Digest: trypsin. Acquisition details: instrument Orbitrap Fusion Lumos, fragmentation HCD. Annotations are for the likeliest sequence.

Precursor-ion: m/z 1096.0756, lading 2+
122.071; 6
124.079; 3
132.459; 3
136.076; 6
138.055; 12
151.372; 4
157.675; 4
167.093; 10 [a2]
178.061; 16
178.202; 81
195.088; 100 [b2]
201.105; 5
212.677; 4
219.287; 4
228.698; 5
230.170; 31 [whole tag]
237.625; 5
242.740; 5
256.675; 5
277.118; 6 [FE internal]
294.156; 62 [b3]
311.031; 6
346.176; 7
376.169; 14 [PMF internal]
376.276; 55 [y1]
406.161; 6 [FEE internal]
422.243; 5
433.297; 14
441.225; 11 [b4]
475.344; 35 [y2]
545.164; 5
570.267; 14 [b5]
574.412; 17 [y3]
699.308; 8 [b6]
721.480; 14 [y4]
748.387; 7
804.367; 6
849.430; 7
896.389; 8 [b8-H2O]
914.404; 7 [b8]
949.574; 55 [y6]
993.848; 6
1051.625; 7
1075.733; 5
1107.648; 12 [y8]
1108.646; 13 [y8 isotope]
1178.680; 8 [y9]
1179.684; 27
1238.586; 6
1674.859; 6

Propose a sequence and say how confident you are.
GHVFEESQVAGTPMFVVK[+229.1629] 99%

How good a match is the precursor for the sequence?
The calculated value is m/z 1096.0746, and the resulting error is +0.9 ppm.